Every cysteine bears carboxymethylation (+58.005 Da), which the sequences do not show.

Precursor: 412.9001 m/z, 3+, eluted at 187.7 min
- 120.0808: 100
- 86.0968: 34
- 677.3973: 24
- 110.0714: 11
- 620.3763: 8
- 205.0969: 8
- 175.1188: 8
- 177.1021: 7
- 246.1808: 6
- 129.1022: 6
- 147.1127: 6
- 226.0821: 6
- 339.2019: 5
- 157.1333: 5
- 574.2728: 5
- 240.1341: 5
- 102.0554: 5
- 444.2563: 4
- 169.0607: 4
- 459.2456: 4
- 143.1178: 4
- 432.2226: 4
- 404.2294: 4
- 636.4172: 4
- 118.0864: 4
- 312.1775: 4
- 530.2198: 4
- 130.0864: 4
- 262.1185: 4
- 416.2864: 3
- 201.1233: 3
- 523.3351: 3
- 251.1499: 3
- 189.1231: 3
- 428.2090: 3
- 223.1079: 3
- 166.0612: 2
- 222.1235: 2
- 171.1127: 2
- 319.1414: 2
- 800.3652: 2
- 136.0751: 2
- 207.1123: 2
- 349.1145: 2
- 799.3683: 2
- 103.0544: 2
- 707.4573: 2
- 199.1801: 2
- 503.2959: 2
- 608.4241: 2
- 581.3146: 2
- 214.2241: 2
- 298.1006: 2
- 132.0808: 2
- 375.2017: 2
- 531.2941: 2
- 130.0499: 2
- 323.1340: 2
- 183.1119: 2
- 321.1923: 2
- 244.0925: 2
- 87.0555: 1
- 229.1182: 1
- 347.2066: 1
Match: VGILSWHPTAR
Conf.: strong
Mods: none
Theoretical neutral mass: 1235.6775 Da
Bond coverage: 4 of 10
Order taken from the database: V1-W6, T9-A10
Marked peaks:
ion	m/z
L/I immonium	86.10
H immonium	110.07
a2	129.10
y1	175.12
y3	347.21
y6-H2O^2	375.20
y4	444.26
y5	581.31

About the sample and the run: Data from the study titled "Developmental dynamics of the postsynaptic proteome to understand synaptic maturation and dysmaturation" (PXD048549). Species in the dataset: Callithrix jacchus and Mus musculus. Sample conditions: health: normal; time: adult; extract: postsynaptic density fraction. Digest: trypsin. Recorded with HCD fragmentation (instrument: Q Exactive HF-X).